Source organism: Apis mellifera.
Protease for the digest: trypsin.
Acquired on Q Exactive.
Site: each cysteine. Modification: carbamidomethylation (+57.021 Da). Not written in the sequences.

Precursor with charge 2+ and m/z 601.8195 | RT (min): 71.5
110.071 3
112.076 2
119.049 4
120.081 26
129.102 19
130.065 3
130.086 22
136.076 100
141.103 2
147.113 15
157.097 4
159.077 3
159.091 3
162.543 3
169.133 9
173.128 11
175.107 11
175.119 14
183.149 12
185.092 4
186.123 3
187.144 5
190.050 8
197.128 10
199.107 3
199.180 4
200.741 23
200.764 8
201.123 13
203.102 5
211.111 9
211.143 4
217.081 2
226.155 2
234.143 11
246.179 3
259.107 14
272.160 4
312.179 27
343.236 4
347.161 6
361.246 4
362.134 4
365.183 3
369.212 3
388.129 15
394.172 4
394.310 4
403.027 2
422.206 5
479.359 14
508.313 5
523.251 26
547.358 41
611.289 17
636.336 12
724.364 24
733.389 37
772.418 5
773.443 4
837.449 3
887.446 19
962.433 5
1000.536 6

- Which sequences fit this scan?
  TTIDTYFTIK
Probability: 99%

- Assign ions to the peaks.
  - Imm-Y, 136.076
- Imm-F, 120.081
- y(1)-NH3, 130.086
- y(7), 887.446
- y(1)-H2O, 129.102
- y(1), 147.113
- a(2), 175.107
- y(8), 1000.536
- b(2), 203.102
- y(4), 508.313
- y(6), 772.418
- y(3)-H2O, 343.236
- b(2)-H2O, 185.092
- y(3), 361.246

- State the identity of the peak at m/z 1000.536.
  m/z 1000.536 is assigned as y(8), that is, the last 8 residues (IDTYFTIK), charge 1+.

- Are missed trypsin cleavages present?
  Missed sites: 0.

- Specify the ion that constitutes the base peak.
  m/z: 136.076 | Ion: Imm-Y | Description: the immonium ion of tyrosine

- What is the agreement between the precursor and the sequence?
  The theoretical m/z is 601.8188, which gives an error of +1.2 ppm.